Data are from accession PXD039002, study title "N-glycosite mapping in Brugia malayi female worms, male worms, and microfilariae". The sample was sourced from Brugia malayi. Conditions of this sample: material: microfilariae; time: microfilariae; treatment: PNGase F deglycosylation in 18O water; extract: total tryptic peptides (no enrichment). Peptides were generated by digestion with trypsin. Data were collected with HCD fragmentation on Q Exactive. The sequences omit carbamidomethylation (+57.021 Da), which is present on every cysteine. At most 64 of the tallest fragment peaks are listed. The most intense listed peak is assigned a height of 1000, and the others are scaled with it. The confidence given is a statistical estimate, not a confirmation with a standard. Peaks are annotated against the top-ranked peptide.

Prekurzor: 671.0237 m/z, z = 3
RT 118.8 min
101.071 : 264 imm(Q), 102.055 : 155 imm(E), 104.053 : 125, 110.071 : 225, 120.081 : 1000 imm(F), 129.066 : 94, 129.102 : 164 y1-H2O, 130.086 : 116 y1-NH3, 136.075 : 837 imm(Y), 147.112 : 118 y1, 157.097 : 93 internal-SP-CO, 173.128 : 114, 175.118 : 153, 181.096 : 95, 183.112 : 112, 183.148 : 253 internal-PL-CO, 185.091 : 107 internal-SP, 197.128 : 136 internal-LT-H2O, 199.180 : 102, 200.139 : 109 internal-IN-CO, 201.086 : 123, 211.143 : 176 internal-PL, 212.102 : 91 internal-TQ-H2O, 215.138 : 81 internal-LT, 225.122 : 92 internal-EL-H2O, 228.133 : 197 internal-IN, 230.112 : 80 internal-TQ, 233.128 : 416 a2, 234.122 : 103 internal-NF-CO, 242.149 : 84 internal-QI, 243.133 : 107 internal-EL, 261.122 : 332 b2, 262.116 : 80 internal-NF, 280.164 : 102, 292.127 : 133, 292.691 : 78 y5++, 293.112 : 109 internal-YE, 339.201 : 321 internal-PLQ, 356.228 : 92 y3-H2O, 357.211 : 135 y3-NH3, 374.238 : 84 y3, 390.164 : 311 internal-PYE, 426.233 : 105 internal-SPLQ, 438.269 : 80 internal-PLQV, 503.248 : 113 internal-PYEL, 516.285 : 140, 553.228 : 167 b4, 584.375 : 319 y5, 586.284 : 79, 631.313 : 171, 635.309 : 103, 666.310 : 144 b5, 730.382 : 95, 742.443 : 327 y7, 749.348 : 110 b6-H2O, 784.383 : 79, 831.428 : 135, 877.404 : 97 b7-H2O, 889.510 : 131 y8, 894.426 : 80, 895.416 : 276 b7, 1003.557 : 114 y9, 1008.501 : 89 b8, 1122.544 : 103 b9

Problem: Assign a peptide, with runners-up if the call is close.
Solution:
- YPYELTQINFASPLQVK | 98%

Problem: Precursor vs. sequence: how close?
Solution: The theoretical value, m/z 671.0227, yields a relative error of +1.5 ppm.